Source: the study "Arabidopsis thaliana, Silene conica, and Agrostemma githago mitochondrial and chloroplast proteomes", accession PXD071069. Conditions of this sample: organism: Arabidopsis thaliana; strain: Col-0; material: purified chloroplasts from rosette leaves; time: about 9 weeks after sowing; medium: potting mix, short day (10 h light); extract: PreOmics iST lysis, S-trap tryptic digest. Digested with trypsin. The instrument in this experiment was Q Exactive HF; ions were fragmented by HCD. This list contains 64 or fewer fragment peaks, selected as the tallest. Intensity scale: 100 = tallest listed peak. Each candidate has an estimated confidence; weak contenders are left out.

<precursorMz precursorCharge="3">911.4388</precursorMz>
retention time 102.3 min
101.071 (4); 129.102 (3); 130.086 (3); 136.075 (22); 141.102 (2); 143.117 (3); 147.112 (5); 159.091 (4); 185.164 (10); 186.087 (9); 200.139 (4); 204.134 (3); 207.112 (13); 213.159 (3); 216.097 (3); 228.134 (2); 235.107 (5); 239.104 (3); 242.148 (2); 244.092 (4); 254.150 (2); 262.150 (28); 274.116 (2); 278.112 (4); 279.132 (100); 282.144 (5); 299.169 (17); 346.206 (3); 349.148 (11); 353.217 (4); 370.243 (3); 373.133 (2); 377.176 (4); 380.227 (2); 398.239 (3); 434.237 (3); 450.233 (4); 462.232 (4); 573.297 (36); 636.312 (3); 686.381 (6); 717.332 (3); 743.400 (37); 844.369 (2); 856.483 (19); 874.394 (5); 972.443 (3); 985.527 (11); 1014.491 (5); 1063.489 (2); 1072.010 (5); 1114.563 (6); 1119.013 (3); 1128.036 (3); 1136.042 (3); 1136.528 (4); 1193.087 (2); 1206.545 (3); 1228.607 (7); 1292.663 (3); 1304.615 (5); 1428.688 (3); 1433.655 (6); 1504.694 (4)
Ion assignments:
262.150 y2
377.176 y3
573.297 y5
686.381 y6
743.400 y7
856.483 y8
985.527 y9
1114.563 y10
1228.607 y11
1428.688 y13
1014.491 y19(2+)
1072.010 y20(2+)
1136.042 y21(2+)
235.107 b2
349.148 b3
462.232 b4
1304.615 b12
1433.655 b13
717.332 b13(2+)
1504.694 b14
874.394 b16(2+)
1063.489 y20-17(2+)
972.443 b9-17
207.112 a2
434.237 a4
186.087 AN internal
200.139 NL-28 internal
216.097 QD-28 internal
228.134 NL internal
242.148 LQ internal
244.092 QD internal
278.112 YN internal
373.133 NEE internal
101.071 Imm-Q
136.075 Imm-Y
Candidates, best first: {"AYNLQDAGRDTVEANEELGLPVDSR": 0.99}
Elemental formula: C114H182N34O44 | Calculated monoisotopic mass: 2731.3049 Da | Matched intensity: 58% | Backbone bonds with an ion: 16 of 24 | Precursor neutral mass: 2731.295 Da | Residues whose order the peaks leave open: A1-Y2, A7-V12, P21-V22, S24-R25